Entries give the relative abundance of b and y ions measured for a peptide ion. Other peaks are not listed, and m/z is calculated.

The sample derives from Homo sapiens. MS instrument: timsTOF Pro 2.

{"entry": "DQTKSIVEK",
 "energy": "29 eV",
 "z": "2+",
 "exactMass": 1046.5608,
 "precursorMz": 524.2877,
 "productMz": [244.093, 473.235, 488.308, 560.267, 575.340, 673.352, 703.435, 772.420, 804.483, 901.463, 932.541],
 "abundance": [0.405, 0.083, 0.537, 0.760, 0.686, 0.190, 0.620, 0.174, 1.000, 0.438, 0.413],
 "ion": ["b2", "b4", "y4", "b5", "y5", "b6", "y6", "b7", "y7", "b8", "y8"]}

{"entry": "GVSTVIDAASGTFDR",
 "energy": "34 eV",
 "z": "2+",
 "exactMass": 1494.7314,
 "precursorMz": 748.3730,
 "productMz": [290.146, 345.177, 437.214, 444.245, 557.329, 595.283, 672.356, 682.315, 743.393, 753.353, 814.430, 824.390, 901.463, 939.417, 958.484, 1052.501, 1151.569, 1252.617, 1339.649],
 "abundance": [0.329, 0.235, 0.329, 0.247, 0.488, 0.453, 0.306, 0.741, 0.300, 0.353, 0.523, 0.312, 0.065, 0.565, 0.412, 1.000, 0.282, 0.359, 0.141],
 "ion": ["y2", "b4", "y3", "b5", "b6", "y5", "b7", "y6", "b8", "y7", "b9", "y8", "b10", "y9", "b11", "y10", "y11", "y12", "y13"]}

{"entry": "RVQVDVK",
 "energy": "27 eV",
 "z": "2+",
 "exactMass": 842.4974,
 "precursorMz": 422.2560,
 "productMz": [246.181, 256.177, 361.208, 384.235, 460.277, 483.304, 588.335, 598.331, 687.404, 697.399],
 "abundance": [0.125, 0.048, 0.029, 0.159, 0.056, 0.061, 0.030, 1.000, 0.032, 0.201],
 "ion": ["y2", "b2", "y3", "b3", "y4", "b4", "y5", "b5", "y6", "b6"]}

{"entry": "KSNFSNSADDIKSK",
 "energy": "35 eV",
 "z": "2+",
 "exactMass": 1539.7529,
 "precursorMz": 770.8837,
 "productMz": [234.145, 475.324, 564.278, 590.351, 765.353, 836.390, 863.447, 951.417, 1064.522, 1066.444, 1211.590],
 "abundance": [0.880, 0.403, 0.448, 0.687, 0.522, 0.343, 0.149, 0.164, 1.000, 0.567, 0.716],
 "ion": ["y2", "y4", "b5", "y5", "b7", "b8", "y8", "b9", "y10", "b10", "y11"]}

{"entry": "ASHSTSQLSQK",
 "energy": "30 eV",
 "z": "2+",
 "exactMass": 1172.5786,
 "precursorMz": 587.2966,
 "productMz": [362.203, 383.167, 690.378, 791.426, 812.390, 878.458, 1015.517],
 "abundance": [0.811, 0.311, 0.176, 1.000, 0.622, 0.351, 0.716],
 "ion": ["y3", "b4", "y6", "y7", "b8", "y8", "y9"]}

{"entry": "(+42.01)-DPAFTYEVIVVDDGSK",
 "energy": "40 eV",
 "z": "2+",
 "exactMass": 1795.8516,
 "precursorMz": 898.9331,
 "productMz": [291.166, 521.220, 620.289, 719.357, 1078.509, 1177.578, 1276.646],
 "abundance": [0.751, 0.444, 1.000, 0.471, 0.268, 0.791, 0.464],
 "ion": ["y3", "y5", "y6", "y7", "b9", "b10", "b11"]}

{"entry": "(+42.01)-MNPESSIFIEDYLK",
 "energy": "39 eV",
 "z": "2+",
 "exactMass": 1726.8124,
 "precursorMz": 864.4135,
 "productMz": [260.197, 288.101, 385.154, 423.260, 514.197, 538.287, 601.229, 667.330, 780.414, 801.345, 927.482, 948.413, 1040.566, 1061.497, 1127.598, 1214.630, 1343.673, 1440.726],
 "abundance": [1.000, 0.518, 0.554, 0.384, 0.455, 0.491, 0.447, 0.393, 0.428, 0.366, 0.688, 0.473, 0.286, 0.107, 0.527, 0.420, 0.482, 0.357],
 "ion": ["y2", "b2", "b3", "y3", "b4", "y4", "b5", "y5", "y6", "b7", "y7", "b8", "y8", "b9", "y9", "y10", "y11", "y12"]}

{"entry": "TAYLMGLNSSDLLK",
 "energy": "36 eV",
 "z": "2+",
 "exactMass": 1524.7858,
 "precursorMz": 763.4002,
 "productMz": [336.155, 373.281, 449.239, 488.308, 575.340, 580.280, 637.301, 662.372, 750.385, 776.415, 889.499, 946.520, 951.460, 1077.561, 1153.519, 1190.645, 1266.604, 1353.708],
 "abundance": [0.502, 0.059, 0.769, 0.398, 0.335, 0.394, 0.253, 0.045, 0.195, 1.000, 0.385, 0.692, 0.122, 0.502, 0.109, 0.226, 0.113, 0.154],
 "ion": ["b3", "y3", "b4", "y4", "y5", "b5", "b6", "y6", "b7", "y7", "y8", "y9", "b9", "y10", "b11", "y11", "b12", "y12"]}

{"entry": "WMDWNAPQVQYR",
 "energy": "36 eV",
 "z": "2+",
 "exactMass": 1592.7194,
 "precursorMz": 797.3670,
 "productMz": [318.127, 338.182, 433.154, 466.241, 565.309, 619.233, 693.368, 733.276, 790.421, 804.313, 861.458, 901.366, 975.501, 1029.425, 1128.493, 1161.580, 1276.607, 1407.647, 1419.615],
 "abundance": [0.267, 0.267, 0.078, 0.483, 0.333, 0.111, 0.161, 0.142, 1.000, 0.194, 0.453, 0.056, 0.158, 0.094, 0.081, 0.136, 0.133, 0.067, 0.133],
 "ion": ["b2", "y2", "b3", "y3", "y4", "b4", "y5", "b5", "y6", "b6", "y7", "b7", "y8", "b8", "b9", "y9", "y10", "y11", "b11"]}

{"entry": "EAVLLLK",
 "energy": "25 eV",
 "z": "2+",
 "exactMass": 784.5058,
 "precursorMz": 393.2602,
 "productMz": [260.197, 373.281, 413.239, 486.365, 526.324, 585.433, 656.471],
 "abundance": [0.187, 0.632, 0.107, 1.000, 0.133, 0.448, 0.445],
 "ion": ["y2", "y3", "b4", "y4", "b5", "y5", "y6"]}

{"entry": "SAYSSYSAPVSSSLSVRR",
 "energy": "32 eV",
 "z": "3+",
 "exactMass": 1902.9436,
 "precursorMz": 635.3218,
 "productMz": [322.140, 409.172, 430.288, 446.254, 496.204, 517.320, 544.315, 579.833, 623.349, 659.267, 704.881, 717.437, 746.299, 748.397, 791.913, 865.423, 873.444, 891.501, 1087.622, 1245.691],
 "abundance": [0.090, 0.062, 0.050, 0.071, 0.099, 0.088, 0.204, 0.170, 0.788, 0.033, 0.633, 0.073, 0.032, 0.398, 1.000, 0.100, 0.173, 0.016, 0.076, 0.029],
 "ion": ["b3", "b4", "y3", "y8 2+", "b5", "y4", "y10 2+", "y11 2+", "y12 2+", "b6", "y13 2+", "y6", "b7", "y14 2+", "y15 2+", "b17 2+", "y16 2+", "y8", "y10", "y12"]}

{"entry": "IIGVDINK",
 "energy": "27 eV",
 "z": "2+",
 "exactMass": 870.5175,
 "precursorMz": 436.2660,
 "productMz": [227.175, 261.156, 284.197, 374.240, 489.267, 498.292, 588.335, 611.376, 645.357, 725.419, 758.441],
 "abundance": [0.029, 0.073, 0.030, 0.076, 0.073, 0.024, 0.055, 0.015, 1.000, 0.021, 0.328],
 "ion": ["b2", "y2", "b3", "y3", "y4", "b5", "y5", "b6", "y6", "b7", "y7"]}